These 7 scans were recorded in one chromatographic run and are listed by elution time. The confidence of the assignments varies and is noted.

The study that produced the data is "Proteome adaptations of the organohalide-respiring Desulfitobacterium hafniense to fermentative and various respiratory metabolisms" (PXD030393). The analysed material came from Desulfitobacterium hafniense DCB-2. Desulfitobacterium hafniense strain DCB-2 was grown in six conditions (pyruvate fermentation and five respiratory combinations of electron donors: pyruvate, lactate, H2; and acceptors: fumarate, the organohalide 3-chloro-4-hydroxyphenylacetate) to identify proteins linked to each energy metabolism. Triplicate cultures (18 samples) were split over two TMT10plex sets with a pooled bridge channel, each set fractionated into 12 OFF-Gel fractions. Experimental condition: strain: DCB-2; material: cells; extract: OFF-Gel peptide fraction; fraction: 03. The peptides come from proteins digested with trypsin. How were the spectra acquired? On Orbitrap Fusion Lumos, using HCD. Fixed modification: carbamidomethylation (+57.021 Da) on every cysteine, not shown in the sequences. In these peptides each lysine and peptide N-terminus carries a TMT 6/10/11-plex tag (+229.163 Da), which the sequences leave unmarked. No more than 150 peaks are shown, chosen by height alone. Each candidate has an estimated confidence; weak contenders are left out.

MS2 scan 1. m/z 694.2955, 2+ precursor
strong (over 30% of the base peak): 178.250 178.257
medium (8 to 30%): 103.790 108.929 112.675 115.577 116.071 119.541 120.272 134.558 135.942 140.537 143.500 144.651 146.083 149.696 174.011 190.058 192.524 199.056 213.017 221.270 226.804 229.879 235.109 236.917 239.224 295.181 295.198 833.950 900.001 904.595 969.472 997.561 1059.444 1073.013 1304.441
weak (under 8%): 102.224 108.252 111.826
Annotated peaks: no ion series assigned
Proposed sequence: unassigned
Observed mass: 1386.576 Da

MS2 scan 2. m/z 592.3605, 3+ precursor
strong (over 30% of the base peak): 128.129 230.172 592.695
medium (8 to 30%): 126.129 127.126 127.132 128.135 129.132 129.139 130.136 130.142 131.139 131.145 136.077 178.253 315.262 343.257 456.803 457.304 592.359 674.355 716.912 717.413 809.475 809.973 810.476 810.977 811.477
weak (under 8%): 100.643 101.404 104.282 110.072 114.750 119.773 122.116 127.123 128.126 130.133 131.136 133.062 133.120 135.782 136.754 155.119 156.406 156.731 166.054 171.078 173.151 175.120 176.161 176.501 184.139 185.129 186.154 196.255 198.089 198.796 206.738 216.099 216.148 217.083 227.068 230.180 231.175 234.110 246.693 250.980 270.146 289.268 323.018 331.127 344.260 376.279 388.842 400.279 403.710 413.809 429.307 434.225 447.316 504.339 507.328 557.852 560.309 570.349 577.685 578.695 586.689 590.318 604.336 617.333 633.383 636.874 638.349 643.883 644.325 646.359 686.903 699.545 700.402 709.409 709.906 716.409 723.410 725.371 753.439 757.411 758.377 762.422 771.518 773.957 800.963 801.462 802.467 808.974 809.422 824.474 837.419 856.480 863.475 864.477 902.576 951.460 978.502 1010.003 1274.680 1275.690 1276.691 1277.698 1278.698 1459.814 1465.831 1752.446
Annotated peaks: 376.279: y1 +K, 504.339: y2 +Q, 633.383: y3 +E, 762.422: y4 +E, 863.475: y5 +T, 978.502: y6 +D, 716.912: y8++ +PK, 343.257: b1 +L, 456.803: b4++ +PKD, 507.328: b5++ +T, 700.402: b8++ +EEQ, 315.262: a1, 586.689: p-NH3+++, 592.359: p+++, 230.172: tag ion, 126.129: reporter ion, 127.123: reporter ion, 127.126: reporter ion, 127.132: reporter ion, 128.126: reporter ion, 128.129: reporter ion, 128.135: reporter ion, 129.132: reporter ion, 129.139: reporter ion, 130.133: reporter ion, 130.136: reporter ion, 130.142: reporter ion, 131.136: reporter ion, 131.139: reporter ion, 131.145: reporter ion, 231.175: tag ion isotope, 344.260: b1 isotope, 457.304: b4++ isotope, 717.413: y8++ isotope, 864.477: y5 isotope
Proposed sequence: LPKDTEEQK
Confidence: confident, 98%
Chemical formula: C70[13C]12H138N15[15N]3O24
Calculated monoisotopic mass: 1774.0445 Da
Observed mass: 1774.060 Da
Order not shown by the fragments: P2-K3

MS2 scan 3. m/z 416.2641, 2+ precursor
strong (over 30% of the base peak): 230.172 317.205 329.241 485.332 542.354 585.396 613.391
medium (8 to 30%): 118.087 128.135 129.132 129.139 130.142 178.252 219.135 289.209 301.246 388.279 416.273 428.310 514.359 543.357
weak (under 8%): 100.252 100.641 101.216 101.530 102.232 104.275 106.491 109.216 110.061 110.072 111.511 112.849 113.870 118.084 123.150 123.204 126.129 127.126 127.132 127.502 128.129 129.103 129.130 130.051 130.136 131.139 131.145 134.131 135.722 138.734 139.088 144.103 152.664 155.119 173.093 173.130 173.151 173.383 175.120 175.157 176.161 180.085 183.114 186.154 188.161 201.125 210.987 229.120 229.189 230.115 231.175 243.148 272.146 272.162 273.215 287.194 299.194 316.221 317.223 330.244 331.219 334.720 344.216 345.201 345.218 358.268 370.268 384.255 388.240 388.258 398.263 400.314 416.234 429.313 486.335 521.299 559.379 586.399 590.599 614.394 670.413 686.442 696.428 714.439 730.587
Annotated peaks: no ion series assigned
Proposed sequence: no peptide assigned
Observed mass: 830.514 Da

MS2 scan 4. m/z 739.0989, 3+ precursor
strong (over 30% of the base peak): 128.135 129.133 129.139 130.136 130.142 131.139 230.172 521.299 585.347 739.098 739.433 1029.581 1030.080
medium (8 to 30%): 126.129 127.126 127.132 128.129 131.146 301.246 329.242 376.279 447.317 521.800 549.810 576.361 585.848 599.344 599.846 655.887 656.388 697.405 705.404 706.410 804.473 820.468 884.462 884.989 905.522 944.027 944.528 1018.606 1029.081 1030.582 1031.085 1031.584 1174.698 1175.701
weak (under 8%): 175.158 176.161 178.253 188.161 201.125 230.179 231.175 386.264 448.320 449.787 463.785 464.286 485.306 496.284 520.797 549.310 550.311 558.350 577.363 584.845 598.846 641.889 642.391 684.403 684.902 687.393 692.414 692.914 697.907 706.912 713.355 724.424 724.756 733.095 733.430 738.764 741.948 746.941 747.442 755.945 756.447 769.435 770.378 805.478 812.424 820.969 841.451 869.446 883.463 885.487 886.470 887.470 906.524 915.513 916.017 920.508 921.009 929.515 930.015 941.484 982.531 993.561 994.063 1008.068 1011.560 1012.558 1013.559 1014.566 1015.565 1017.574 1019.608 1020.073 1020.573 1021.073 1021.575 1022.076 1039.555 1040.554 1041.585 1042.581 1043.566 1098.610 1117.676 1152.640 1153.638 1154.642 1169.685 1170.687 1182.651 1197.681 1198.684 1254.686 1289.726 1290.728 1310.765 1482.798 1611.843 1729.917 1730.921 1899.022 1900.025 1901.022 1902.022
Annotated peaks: no ion series assigned
Proposed sequence: unknown
Observed mass: 2214.275 Da

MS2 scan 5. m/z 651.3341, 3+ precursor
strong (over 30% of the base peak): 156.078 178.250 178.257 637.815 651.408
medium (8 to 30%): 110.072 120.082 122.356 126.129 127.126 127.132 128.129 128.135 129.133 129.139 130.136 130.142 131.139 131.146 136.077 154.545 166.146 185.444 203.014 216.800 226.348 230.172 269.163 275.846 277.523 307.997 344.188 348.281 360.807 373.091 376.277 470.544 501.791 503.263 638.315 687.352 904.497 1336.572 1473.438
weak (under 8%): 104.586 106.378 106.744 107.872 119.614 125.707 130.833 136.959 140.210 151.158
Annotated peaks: no ion series assigned
Proposed sequence: not identified
Observed mass: 1950.980 Da

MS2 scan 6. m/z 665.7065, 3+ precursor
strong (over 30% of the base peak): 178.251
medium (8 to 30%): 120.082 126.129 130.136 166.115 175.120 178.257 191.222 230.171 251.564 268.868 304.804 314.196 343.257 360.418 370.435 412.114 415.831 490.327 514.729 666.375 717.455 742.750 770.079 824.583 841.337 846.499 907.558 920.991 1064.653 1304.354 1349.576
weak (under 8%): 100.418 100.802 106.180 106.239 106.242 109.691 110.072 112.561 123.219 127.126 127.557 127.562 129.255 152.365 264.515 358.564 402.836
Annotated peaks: 175.120: y1 +R, 166.115: y2++ +R, 343.257: b1 +L, 490.327: b2 +F, 717.455: b4 +LN, 846.499: b5 +E, 314.196: y2-NH3, 120.082: imm(F), 230.171: tag ion, 126.129: reporter ion, 127.126: reporter ion, 130.136: reporter ion
Proposed sequence: LFLNELSFQEVDRR
Confidence: fairly confident, 90%
Chemical formula: C87[13C]4H144N23[15N]O26
Calculated monoisotopic mass: 1994.0788 Da
Observed mass: 1994.098 Da
Order not shown by the fragments: L3-N4, L6-D12

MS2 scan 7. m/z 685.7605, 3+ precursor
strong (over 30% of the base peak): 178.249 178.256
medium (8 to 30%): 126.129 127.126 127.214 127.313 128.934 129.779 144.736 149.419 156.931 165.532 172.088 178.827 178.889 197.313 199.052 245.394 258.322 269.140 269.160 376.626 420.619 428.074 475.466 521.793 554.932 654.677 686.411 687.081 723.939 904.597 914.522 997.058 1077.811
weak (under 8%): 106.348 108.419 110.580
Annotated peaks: no ion series assigned
Proposed sequence: unidentified
Observed mass: 2054.260 Da